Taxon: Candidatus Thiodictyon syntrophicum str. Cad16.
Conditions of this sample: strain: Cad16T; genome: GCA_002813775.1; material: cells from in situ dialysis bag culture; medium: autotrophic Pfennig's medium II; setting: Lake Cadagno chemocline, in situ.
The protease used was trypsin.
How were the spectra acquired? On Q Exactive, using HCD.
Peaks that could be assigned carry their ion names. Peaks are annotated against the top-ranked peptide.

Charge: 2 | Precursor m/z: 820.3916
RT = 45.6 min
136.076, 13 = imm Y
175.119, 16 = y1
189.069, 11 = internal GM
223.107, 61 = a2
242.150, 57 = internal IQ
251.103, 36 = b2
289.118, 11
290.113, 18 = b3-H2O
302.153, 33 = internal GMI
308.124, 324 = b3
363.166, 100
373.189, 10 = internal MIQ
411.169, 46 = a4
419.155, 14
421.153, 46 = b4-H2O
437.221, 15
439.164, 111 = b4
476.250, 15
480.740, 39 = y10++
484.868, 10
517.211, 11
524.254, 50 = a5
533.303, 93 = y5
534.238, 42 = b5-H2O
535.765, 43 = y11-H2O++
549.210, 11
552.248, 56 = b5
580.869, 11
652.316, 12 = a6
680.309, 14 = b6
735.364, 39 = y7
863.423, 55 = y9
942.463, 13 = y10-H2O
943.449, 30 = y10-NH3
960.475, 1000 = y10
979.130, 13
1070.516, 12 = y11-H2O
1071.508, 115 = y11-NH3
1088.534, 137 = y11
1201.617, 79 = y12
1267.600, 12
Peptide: SYGMIQPGASDTSAVR (confident, 99%)
Formula: C68H110N20O25S | Monoisotopic mass: 1638.7672 Da | Share of listed intensity explained: 92% | Cleavages seen: 9 of 15 | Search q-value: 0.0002 | Observed mass: 1638.769 Da